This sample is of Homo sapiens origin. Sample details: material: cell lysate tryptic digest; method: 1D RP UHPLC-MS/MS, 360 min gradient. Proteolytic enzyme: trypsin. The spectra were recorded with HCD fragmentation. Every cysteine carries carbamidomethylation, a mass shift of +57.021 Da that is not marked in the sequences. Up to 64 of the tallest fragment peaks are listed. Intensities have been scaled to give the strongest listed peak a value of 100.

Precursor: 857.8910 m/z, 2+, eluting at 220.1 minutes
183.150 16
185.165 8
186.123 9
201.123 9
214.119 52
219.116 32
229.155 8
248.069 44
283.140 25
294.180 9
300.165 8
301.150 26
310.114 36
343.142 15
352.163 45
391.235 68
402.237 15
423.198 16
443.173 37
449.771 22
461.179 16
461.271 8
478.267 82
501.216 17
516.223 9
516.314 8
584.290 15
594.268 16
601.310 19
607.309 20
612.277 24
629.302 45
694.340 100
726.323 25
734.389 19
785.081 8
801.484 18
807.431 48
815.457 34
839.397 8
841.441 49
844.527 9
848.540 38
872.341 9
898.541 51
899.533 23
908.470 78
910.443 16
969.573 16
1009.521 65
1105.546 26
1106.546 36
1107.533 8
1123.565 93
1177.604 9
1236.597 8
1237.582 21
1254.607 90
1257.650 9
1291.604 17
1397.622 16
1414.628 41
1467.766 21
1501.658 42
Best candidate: [Carbamyl]-GISCMNTTLSESPFK (99%)
Mods: carbamylation on the N-terminus; Monoisotopic mass: 1713.7702 Da; Error: -1.6 ppm; From protein: Inorganic pyrophosphatase (PPA1, Q15181); Order taken from the database: G1-I2, F14-K15
Ion assignments: 186.123 (a2), 201.123 (internal IS), 214.119 (b2), 248.069 (internal SC), 283.140 (b3-H2O), 294.180 (y2), 301.150 (b3), 391.235 (y3), 443.173 (b4-H2O), 461.179 (b4), 478.267 (y4), 607.309 (y5), 694.340 (y6), 807.431 (y7), 908.470 (y8), 1009.521 (y9), 1105.546 (y10-H2O), 1106.546 (y10-NH3), 1123.565 (y10), 1236.597 (y11-H2O), 1237.582 (y11-NH3), 1254.607 (y11), 1397.622 (y12-NH3), 1414.628 (y12), 1501.658 (y13)